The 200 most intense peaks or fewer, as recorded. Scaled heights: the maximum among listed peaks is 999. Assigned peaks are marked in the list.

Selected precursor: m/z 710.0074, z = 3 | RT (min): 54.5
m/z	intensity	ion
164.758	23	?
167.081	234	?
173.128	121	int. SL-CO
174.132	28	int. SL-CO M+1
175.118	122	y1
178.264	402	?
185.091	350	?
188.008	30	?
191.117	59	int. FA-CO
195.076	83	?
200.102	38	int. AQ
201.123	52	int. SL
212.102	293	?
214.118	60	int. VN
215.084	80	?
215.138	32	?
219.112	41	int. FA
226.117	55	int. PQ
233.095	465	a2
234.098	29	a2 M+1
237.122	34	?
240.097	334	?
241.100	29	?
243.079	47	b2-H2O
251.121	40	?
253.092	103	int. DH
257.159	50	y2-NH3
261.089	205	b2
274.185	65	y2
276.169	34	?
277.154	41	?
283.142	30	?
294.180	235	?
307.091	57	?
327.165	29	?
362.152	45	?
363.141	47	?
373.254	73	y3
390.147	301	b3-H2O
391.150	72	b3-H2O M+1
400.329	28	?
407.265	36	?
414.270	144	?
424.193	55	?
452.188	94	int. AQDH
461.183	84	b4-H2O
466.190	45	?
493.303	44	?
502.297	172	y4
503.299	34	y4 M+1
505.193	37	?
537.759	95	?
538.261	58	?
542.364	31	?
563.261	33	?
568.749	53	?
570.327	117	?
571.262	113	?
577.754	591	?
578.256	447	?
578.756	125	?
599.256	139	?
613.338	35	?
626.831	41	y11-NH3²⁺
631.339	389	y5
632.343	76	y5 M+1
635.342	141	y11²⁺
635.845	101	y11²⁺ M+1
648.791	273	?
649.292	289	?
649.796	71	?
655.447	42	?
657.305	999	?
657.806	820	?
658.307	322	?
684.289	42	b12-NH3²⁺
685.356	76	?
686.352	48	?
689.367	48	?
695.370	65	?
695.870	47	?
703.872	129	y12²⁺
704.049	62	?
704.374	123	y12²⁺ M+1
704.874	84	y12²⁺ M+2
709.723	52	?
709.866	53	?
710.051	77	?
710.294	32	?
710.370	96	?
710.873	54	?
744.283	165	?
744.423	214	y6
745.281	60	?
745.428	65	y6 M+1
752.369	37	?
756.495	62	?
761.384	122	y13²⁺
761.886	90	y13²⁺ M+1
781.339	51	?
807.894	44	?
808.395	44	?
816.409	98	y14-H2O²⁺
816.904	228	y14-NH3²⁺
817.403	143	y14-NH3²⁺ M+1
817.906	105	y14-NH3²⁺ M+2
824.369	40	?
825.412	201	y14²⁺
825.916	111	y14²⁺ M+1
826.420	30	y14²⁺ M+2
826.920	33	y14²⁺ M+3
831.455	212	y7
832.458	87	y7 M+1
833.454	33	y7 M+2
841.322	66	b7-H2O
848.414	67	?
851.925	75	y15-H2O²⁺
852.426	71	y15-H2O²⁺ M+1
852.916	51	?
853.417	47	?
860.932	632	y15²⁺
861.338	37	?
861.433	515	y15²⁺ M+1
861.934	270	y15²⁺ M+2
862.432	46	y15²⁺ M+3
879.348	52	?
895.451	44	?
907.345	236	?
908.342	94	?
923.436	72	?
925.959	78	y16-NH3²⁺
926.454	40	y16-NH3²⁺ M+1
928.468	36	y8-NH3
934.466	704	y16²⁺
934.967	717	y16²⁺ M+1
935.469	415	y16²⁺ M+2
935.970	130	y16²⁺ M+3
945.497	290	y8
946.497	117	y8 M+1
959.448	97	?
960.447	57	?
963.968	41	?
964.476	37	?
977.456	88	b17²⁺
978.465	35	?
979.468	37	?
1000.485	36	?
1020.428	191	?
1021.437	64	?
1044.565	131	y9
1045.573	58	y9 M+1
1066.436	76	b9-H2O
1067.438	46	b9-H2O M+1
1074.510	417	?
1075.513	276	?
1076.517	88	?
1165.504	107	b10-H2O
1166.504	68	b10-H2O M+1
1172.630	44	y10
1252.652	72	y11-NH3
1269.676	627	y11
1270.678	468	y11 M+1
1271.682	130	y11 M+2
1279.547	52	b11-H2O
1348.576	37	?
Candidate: EMFAQDHPQVNSLEEVVR [very strong]
Mods: none
Elemental formula: C91H142N26O31S
Calculated monoisotopic mass: 2127.0055 Da
Intensity explained: 51%
Bonds covered: 16 of 17
Precursor neutral mass: 2127.000 Da
Residues the ladder does not order: E1-M2

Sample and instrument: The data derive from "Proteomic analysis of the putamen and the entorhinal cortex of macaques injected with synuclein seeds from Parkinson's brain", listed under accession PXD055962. Proteins were subjected to digestion with trypsin. Acquisition details: instrument Orbitrap Fusion Lumos, fragmentation HCD.